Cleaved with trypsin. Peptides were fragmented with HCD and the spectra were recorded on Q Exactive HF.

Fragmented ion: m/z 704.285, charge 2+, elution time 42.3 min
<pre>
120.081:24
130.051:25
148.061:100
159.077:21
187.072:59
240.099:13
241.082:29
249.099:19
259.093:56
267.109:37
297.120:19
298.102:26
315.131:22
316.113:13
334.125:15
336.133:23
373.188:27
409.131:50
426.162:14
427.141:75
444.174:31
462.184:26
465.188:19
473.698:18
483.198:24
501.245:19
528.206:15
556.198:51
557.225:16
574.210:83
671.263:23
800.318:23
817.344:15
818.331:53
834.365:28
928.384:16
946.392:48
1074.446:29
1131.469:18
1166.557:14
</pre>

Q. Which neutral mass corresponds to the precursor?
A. By the relation M = (m/z − 1.00728) × 2, M is 1406.555 Da.

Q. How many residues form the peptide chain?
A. Number of residues: 11.

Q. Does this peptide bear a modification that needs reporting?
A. Yep: carbamidomethylation on C3.

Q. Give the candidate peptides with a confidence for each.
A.
* EHC(cam)FPFQQGEE, firm, 99%

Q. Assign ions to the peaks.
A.
| m/z | ion |
|---|---|
| 148.061 | y1 |
| 334.125 | y3 |
| 462.184 | y4 |
| 834.365 | y7 |
| 267.109 | b2 |
| 427.141 | b3 |
| 574.210 | b4 |
| 671.263 | b5 |
| 336.133 | b5(2+) |
| 818.331 | b6 |
| 946.392 | b7 |
| 473.698 | b7(2+) |
| 1074.446 | b8 |
| 1131.469 | b9 |
| 130.051 | y1-18 |
| 259.093 | y2-18 |
| 316.113 | y3-18 |
| 444.174 | y4-18 |
| 817.344 | y7-17 |
| 249.099 | b2-18 |
| 409.131 | b3-18 |
| 556.198 | b4-18 |
| 800.318 | b6-18 |
| 928.384 | b7-18 |
| 465.188 | b7-17(2+) |
| 159.077 | int. GE-28 |
| 187.072 | int. GE |
| 297.120 | int. QGE-18 |
| 315.131 | int. QGE |
| 373.188 | int. PFQ |
| 501.245 | int. PFQQ |
| 120.081 | immonium F |